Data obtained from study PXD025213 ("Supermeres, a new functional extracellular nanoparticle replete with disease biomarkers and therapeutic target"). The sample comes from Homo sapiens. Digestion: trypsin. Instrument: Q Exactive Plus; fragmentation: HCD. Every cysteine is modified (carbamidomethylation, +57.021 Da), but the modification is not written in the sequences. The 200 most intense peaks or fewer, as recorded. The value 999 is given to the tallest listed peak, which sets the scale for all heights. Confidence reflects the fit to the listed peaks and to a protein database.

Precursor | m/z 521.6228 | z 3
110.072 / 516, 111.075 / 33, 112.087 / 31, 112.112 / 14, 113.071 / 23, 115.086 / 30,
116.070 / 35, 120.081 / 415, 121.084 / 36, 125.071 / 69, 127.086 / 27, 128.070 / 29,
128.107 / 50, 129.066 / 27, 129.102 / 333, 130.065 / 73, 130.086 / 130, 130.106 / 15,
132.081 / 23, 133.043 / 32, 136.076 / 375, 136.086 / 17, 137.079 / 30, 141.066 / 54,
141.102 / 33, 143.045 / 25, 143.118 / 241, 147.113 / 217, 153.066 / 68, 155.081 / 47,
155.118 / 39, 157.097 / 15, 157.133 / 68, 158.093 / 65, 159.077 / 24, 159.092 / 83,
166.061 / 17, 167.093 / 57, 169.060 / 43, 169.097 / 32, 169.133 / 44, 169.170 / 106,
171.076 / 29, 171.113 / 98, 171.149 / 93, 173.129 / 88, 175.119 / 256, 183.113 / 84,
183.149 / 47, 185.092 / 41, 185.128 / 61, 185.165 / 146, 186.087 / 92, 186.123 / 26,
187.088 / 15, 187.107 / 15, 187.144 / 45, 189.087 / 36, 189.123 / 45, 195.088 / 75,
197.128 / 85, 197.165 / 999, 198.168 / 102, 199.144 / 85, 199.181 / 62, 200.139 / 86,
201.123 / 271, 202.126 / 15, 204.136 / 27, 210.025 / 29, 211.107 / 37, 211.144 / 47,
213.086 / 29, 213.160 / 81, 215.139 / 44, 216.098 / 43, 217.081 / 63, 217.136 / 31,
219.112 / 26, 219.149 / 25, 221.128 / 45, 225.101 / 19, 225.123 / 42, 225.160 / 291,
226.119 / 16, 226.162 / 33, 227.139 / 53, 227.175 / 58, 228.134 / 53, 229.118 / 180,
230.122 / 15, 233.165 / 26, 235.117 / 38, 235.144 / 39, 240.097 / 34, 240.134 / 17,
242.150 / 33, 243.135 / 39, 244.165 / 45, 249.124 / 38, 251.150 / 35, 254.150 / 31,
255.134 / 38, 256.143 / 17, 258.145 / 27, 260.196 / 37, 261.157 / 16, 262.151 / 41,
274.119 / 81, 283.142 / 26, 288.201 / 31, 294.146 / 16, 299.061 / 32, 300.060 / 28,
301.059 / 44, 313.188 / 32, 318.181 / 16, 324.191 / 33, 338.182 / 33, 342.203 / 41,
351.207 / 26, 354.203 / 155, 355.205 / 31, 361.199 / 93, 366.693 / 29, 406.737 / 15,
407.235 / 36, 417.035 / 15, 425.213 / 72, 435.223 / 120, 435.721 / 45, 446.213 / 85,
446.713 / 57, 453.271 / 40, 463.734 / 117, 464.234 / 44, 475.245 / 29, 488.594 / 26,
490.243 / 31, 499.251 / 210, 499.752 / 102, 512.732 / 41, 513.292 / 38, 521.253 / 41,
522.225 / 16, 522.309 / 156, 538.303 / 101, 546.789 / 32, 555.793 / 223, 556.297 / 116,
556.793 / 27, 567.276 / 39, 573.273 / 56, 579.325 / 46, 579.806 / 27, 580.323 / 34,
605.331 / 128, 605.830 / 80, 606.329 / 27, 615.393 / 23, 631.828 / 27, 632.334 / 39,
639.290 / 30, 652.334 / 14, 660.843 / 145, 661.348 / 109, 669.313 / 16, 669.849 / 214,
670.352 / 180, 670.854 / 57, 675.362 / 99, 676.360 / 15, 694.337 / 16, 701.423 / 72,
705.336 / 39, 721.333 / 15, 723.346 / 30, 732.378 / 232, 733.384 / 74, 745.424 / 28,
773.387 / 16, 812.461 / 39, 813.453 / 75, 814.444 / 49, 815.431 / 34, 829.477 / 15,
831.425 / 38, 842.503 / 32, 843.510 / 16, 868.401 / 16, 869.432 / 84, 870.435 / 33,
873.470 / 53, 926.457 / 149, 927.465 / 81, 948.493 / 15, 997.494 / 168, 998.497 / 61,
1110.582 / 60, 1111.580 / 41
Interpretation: [+26.0157]-VVEVLAGHGHLYSR
Conf.: 0.80
Alternative assignments: none close
Fragment ions: 110.072 is immonium H, 111.075 is immonium H 13C, 112.087 is immonium R-NH3, 129.066 is internal AG, 136.076 is immonium Y, 137.079 is immonium Y 13C, 157.133 is internal LA-CO, 158.093 is y1-NH3, 167.093 is internal GH-CO, 175.119 is y1, 185.128 is internal LA, 185.165 is internal VL-CO, 195.088 is internal GH, 197.165 is a2, 198.168 is a2 13C, 201.123 is internal VE-CO, 202.126 is internal VE-CO 13C, 211.107 is internal VE-H2O, 213.160 is internal VL, 225.160 is b2, 226.162 is b2 13C, 229.118 is internal VE, 230.122 is internal VE 13C, 242.150 is internal LAG, 251.150 is internal HL, 262.151 is y2, 324.191 is internal EVL-H2O, 338.182 is y5++, 342.203 is internal EVL, 354.203 is b3, 355.205 is b3 13C, 366.693 is y6++, 407.235 is b8-H2O++, 425.213 is y3, 435.223 is y7++, 435.721 is y7++ 13C, 453.271 is b4, 463.734 is y8++, 464.234 is y8++ 13C, 490.243 is y9-H2O++, 499.251 is y9++, 499.752 is y9++ 13C, 538.303 is y4, 546.789 is y10-H2O++, 555.793 is y10++, 556.297 is y10++ 13C, 605.331 is y11++, 605.830 is y11++ 13C, 606.329 is y11++ 13C2, 660.843 is y12-H2O++, 661.348 is y12-H2O++ 13C, 669.849 is y12++, 670.352 is y12++ 13C, 670.854 is y12++ 13C2, 675.362 is y5, 676.360 is y5 13C, 732.378 is y6, 733.384 is y6 13C, 869.432 is y7, 870.435 is y7 13C, 926.457 is y8, 927.465 is y8 13C, 997.494 is y9, 998.497 is y9 13C, 1110.582 is y10, 1111.580 is y10 13C